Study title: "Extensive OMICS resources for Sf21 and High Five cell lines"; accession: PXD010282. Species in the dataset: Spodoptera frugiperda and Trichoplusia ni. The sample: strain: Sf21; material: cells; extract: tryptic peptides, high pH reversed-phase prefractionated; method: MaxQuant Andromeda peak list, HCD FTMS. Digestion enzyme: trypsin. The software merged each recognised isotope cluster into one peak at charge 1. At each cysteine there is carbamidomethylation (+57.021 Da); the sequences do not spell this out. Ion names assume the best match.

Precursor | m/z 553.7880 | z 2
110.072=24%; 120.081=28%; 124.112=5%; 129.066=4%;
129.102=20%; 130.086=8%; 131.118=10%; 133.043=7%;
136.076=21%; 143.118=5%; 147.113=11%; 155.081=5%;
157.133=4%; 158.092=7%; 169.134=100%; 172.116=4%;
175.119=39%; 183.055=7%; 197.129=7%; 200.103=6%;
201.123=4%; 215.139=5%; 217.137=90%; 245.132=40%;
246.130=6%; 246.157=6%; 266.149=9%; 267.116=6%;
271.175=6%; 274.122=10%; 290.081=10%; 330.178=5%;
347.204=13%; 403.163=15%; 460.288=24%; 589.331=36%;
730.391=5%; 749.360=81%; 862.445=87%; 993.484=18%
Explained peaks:
  175.119 y1
  246.157 y2
  347.204 y3
  460.288 y4
  589.331 y5
  749.360 y6
  862.445 y7
  993.484 y8
  245.132 b2
  158.092 y1-NH3
  330.178 y3-NH3
  217.137 a2
  197.129 internal IT-H2O
  215.139 internal IT
  274.122 internal LC
  290.081 internal CE
  403.163 internal LCE
  133.043 C(cam) immonium
Proposed peptides: {"LMLCEITAR": "confident"}
Formula: C46H83N13O14S2
Monoisotopic mass: 1105.5624 Da
Error: -0.8 ppm
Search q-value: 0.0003
Measured neutral mass: 1105.561 Da
Order not fixed by the main ion series: none